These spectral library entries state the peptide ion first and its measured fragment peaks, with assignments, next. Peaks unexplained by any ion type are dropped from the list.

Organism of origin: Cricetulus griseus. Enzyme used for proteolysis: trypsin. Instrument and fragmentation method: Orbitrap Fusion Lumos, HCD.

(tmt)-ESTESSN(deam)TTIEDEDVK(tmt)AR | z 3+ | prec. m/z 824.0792
171.077, Intensität 124 internal ST-H2O;
175.119, Intensität 305 y1;
189.087, Intensität 155 internal ST;
230.170, Intensität 999 tag ion;
246.157, Intensität 93 y2;
331.218, Intensität 170 a1;
351.745, Intensität 428 y4 2+;
359.213, Intensität 466 b1;
446.245, Intensität 249 b2;
473.780, Intensität 491 y6 2+;
547.295, Intensität 215 b3;
595.815, Intensität 142 y8 2+;
652.354, Intensität 118 y9 2+;
676.336, Intensität 398 b4;
702.481, Intensität 134 y4;
753.405, Intensität 315 y11 2+;
763.368, Intensität 246 b5;
817.509, Intensität 128 y5;
850.397, Intensität 232 b6;
946.552, Intensität 352 y6;
965.425, Intensität 707 b7;
1061.583, Intensität 279 y7;
1066.478, Intensität 147 b8;
1173.599, Intensität 151 y8-NH3;
1190.631, Intensität 198 y8;
1303.712, Intensität 123 y9;
1505.801, Intensität 155 y11
Conf.: 99%

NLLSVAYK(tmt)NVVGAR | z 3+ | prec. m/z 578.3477
136.076, Intensität 48 Y immonium;
158.093, Intensität 42 y1-NH3;
159.113, Intensität 63 internal SV-CO;
175.119, Intensität 189 y1;
183.113, Intensität 206 internal LS-H2O;
187.108, Intensität 51 internal SV;
200.140, Intensität 999 a2;
201.124, Intensität 60 internal LS;
228.135, Intensität 308 b2;
230.171, Intensität 438 tag ion;
286.152, Intensität 69 y3-NH3;
303.178, Intensität 74 y3;
323.208, Intensität 58 b3-H2O;
324.193, Intensität 56 b3-NH3;
341.219, Intensität 161 b3;
402.247, Intensität 113 y4;
486.813, Intensität 83 y7 2+;
501.317, Intensität 46 y5;
568.344, Intensität 246 y8 2+;
592.367, Intensität 53 internal AYK(tmt);
603.863, Intensität 504 y9 2+;
608.346, Intensität 54 b9-NH3 2+;
615.358, Intensität 106 y6;
653.397, Intensität 297 y10 2+;
696.913, Intensität 912 y11 2+;
706.409, Intensität 43 internal AYK(tmt)N;
744.449, Intensität 52 b12 2+;
753.455, Intensität 622 y12 2+;
972.616, Intensität 44 y7;
1135.680, Intensität 69 y8;
1206.717, Intensität 93 y9
Conf.: 99%